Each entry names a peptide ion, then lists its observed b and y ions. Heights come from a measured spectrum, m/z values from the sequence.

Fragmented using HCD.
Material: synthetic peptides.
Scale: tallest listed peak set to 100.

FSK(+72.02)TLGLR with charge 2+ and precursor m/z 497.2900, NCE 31
    175.1190 / 24 "y1"
    235.1077 / 26 "b2"
    288.2030 / 3 "y2"
    325.1814 / 3 "b5²⁺"
    345.2245 / 42 "y3"
    380.2398 / 18 "y6²⁺"
    423.7558 / 6 "y7²⁺"
    435.2238 / 16 "b3"
    458.3085 / 35 "y4"
    536.2715 / 3 "b4"
    559.3562 / 100 "y5"
    706.3770 / 2 "b6"
    759.4723 / 58 "y6"
    846.5043 / 70 "y7"

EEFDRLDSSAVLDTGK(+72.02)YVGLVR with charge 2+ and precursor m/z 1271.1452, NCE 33
    175.1190 / 40 "y1"
    444.2929 / 6 "y4"
    677.2889 / 9 "b5"
    706.4246 / 8 "y6"
    905.4000 / 67 "b7"
    1011.0549 / 65 "y18²⁺"
    1064.6099 / 100 "y9"
    1142.1027 / 11 "y20²⁺"
    1179.6368 / 15 "y10"
    1292.7208 / 12 "y11"
    1362.6536 / 12 "b12"
    1477.6805 / 53 "b13"
    1549.8584 / 12 "y14"
    1636.8905 / 39 "y15"

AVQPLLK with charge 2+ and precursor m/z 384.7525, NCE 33
    147.1128 / 100 "y1"
    171.1128 / 48 "b2"
    260.1969 / 96 "y2"
    299.1714 / 5 "b3"
    349.2340 / 5 "y6²⁺"
    373.2809 / 36 "y3"
    470.3337 / 94 "y4"
    598.3923 / 12 "y5"
    697.4607 / 4 "y6"

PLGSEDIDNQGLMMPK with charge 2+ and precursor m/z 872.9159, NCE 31
    147.1128 / 25 "y1"
    211.1441 / 32 "b2"
    244.1656 / 100 "y2"
    268.1656 / 30 "b3"
    355.1976 / 13 "b4"
    375.2061 / 29 "y3"
    484.2402 / 13 "b5"
    506.2466 / 11 "y4"
    599.2672 / 23 "b6"
    619.3306 / 4 "y5"
    676.3521 / 23 "y6"
    712.3512 / 11 "b7"
    739.3367 / 7 "y13²⁺"
    767.8474 / 1 "y14²⁺"
    804.4106 / 5 "y7"
    824.3895 / 5 "y15²⁺"
    918.4536 / 17 "y8"
    1033.4805 / 22 "y9"
    1069.4796 / 4 "b10"
    1126.5011 / 6 "b11"
    1146.5646 / 19 "y10"
    1239.5852 / 1 "b12"
    1261.5916 / 14 "y11"
    1370.6256 / 2 "b13"
    1390.6342 / 5 "y12"
    1477.6661 / 1 "y13"
    1501.6661 / 7 "b14"
    1534.6876 / 23 "y14"
    1598.7189 / 2 "b15"
    1647.7717 / 2 "y15"

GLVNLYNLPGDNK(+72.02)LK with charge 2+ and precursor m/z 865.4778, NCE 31
    147.1128 / 73 "y1"
    171.1128 / 21 "b2"
    260.1969 / 32 "y2"
    270.1812 / 18 "b3"
    422.2322 / 1 "y7²⁺"
    460.3130 / 2 "y3"
    497.3082 / 2 "b5"
    574.3559 / 13 "y4"
    617.3273 / 5 "y10²⁺"
    746.4043 / 11 "y6"
    774.4145 / 4 "b7"
    843.4570 / 100 "y7"
    887.4985 / 1 "b8"
    956.5411 / 14 "y8"
    984.5513 / 3 "b9"
    1070.5841 / 24 "y9"
    1233.6473 / 9 "y10"
    1346.7314 / 1 "y11"
    1460.7744 / 10 "y12"
    1470.7587 / 3 "b13"

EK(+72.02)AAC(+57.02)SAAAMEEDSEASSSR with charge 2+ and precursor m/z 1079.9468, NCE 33
    175.1190 / 100 "y1"
    330.1660 / 20 "b2"
    349.1830 / 7 "y3"
    401.2031 / 19 "b3"
    436.2150 / 13 "y4"
    472.2402 / 8 "b4"
    507.2521 / 10 "y5"
    636.2947 / 9 "y6"
    723.3268 / 41 "y7"
    838.3537 / 15 "y8"
    967.3963 / 19 "y9"
    1096.4388 / 28 "y10"
    1227.4794 / 34 "y11"
    1298.5165 / 36 "y12"
    1369.5536 / 39 "y13"
    1440.5907 / 33 "y14"
    1527.6228 / 26 "y15"

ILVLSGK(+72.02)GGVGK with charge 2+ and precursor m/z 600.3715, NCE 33
    147.1128 / 9 "y1"
    204.1343 / 7 "y2"
    227.1754 / 100 "b2"
    303.2027 / 4 "y3"
    326.2438 / 27 "b3"
    360.2242 / 5 "y4"
    417.2456 / 19 "y5"
    437.7533 / 3 "y9²⁺"
    617.3617 / 7 "y6"
    674.3832 / 30 "y7"
    761.4152 / 84 "y8"
    874.4993 / 72 "y9"
    973.5677 / 66 "y10"
    1086.6517 / 13 "y11"

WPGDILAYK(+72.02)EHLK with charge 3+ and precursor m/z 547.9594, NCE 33
    147.1128 / 24 "y1"
    260.1969 / 18 "y2"
    284.1393 / 4 "b2"
    363.7109 / 7 "y5²⁺"
    397.2558 / 25 "y3"
    445.2425 / 20 "y6²⁺"
    456.1878 / 7 "b4"
    480.7611 / 10 "y7²⁺"
    526.2984 / 34 "y4"
    537.3031 / 10 "y8²⁺"
    569.2719 / 20 "b5"
    651.3586 / 3 "y10²⁺"
    679.8694 / 2 "y11²⁺"
    682.3559 / 6 "b6"
    726.4145 / 59 "y5"
    728.3958 / 23 "y12²⁺"
    753.3930 / 2 "b7"
    889.4778 / 86 "y6"
    960.5149 / 100 "y7"
    1073.5990 / 49 "y8"
    1186.6830 / 5 "y9"
    1301.7100 / 4 "y10"
    1358.7314 / 8 "y11"

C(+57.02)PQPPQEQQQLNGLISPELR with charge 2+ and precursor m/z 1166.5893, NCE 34
    175.1190 / 18 "y1"
    258.0907 / 15 "b2"
    288.2030 / 22 "y2"
    386.1493 / 46 "b3"
    514.2984 / 24 "y4"
    601.3304 / 39 "y5"
    708.3134 / 5 "b6"
    714.4145 / 13 "y6"
    884.5200 / 14 "y8"
    925.4919 / 9 "y16²⁺"
    974.0184 / 100 "y17²⁺"
    998.5629 / 18 "y9"
    1111.6470 / 15 "y10"
    1239.7056 / 14 "y11"
    1367.7642 / 14 "y12"
    1495.8228 / 14 "y13"
    1624.8654 / 8 "y14"
    1849.9767 / 19 "y16"
    1947.0294 / 20 "y17"

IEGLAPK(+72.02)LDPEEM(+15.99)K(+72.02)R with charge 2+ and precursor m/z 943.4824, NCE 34
    175.1190 / 42 "y1"
    243.1339 / 38 "b2"
    300.1554 / 66 "b3"
    651.3130 / 9 "y4"
    701.8478 / 48 "y10²⁺"
    737.3663 / 9 "y11²⁺"
    877.4084 / 100 "y6"
    992.4354 / 25 "y7"
    1105.5194 / 31 "y8"
    1305.6355 / 16 "y9"
    1402.6882 / 71 "y10"

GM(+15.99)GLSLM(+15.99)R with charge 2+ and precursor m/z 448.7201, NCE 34
    175.1190 / 100 "y1"
    205.0641 / 47 "b2"
    261.6389 / 6 "y4²⁺"
    262.0856 / 37 "b3"
    322.1544 / 19 "y2"
    346.6916 / 2 "y6²⁺"
    435.2384 / 21 "y3"
    522.2704 / 84 "y4"
    635.3545 / 11 "y5"
    692.3760 / 73 "y6"

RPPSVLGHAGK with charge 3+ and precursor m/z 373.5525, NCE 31
    147.1128 / 24 "y1"
    176.1106 / 5 "b3²⁺"
    204.1343 / 27 "y2"
    206.6188 / 13 "y4²⁺"
    219.6266 / 3 "b4²⁺"
    254.1611 / 18 "b2"
    269.1608 / 1 "b5²⁺"
    275.1714 / 23 "y3"
    291.6715 / 23 "y6²⁺"
    325.7029 / 6 "b6²⁺"
    412.2303 / 10 "y4"
    422.7430 / 2 "b8²⁺"
    433.2481 / 8 "y9²⁺"
    438.2459 / 100 "b4"
    458.2616 / 2 "b9²⁺"
    469.2518 / 65 "y5"
    481.7745 / 11 "y10²⁺"
    486.7723 / 2 "b10²⁺"
    537.3143 / 65 "b5"
    582.3358 / 60 "y6"
    650.3984 / 6 "b6"
    681.4042 / 5 "y7"
    707.4199 / 8 "b7"
    768.4363 / 5 "y8"

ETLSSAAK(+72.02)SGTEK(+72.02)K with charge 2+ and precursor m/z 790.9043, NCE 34
    147.1128 / 48 "y1"
    231.0975 / 34 "b2"
    344.1816 / 6 "b3"
    347.2289 / 55 "y2"
    476.2715 / 22 "y3"
    553.2722 / 13 "b11²⁺"
    577.3192 / 19 "y4"
    634.3406 / 50 "y5"
    721.3727 / 100 "y6"
    726.3831 / 22 "y13²⁺"
    921.4888 / 74 "y7"
    992.5259 / 84 "y8"
    1063.5630 / 59 "y9"
    1150.5950 / 62 "y10"
    1237.6271 / 78 "y11"
    1350.7111 / 14 "y12"

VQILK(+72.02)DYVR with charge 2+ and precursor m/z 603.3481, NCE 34
    175.1190 / 45 "y1"
    228.1343 / 61 "b2"
    274.1874 / 10 "y2"
    341.2183 / 10 "b3"
    433.2425 / 4 "y6²⁺"
    437.2507 / 23 "y3"
    552.2776 / 23 "y4"
    752.3937 / 41 "y5"
    865.4778 / 70 "y6"
    978.5618 / 100 "y7"
    1106.6205 / 5 "y8"